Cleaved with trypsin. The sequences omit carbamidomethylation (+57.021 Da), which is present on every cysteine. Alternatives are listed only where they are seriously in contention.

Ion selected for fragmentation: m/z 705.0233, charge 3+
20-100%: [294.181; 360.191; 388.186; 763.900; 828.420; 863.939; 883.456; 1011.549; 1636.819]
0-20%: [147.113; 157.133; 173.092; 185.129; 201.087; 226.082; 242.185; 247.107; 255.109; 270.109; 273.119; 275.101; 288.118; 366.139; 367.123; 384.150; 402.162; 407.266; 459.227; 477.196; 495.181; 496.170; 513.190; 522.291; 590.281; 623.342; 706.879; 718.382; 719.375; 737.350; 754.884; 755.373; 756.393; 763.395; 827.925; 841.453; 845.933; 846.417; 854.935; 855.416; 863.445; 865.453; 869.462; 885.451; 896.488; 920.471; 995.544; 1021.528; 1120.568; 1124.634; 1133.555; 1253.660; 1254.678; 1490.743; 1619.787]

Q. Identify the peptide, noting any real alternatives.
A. [Gln->pyro-Glu]-QYLAENGTEIKPYTDLFK [99%]

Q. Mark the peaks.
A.
  147.11 y1
  157.13 internal-LA-CO
  173.09 internal-AE-CO
  185.13 internal-LA
  201.09 internal-AE
  242.19 internal-IK
  247.11 a2
  255.11 internal-NGT-H2O
  270.11 internal-GTE-H2O
  273.12 internal-NGT
  275.10 b2
  288.12 internal-GTE
  294.18 y2
  360.19 a3
  388.19 b3
  402.16 internal-ENGT
  407.27 y3
  459.23 b4
  477.20 internal-PYTD
  522.29 y4
  590.28 internal-PYTDL
  623.34 y5
  737.35 b13-NH3^2
  754.88 y13-NH3^2
  763.40 y13^2
  827.93 y14^2
  854.94 y15-NH3^2
  863.45 y15^2
  865.45 y7-H2O
  883.46 y7
  1011.55 y8
  1124.63 y9
  1253.66 y10
  1490.74 b13
  1636.82 y14-H2O

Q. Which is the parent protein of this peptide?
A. Probable Xaa-Pro aminopeptidase P (SMACR_08089, A0A8S8ZKU6), residues 315 to 332.

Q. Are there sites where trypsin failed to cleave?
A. None.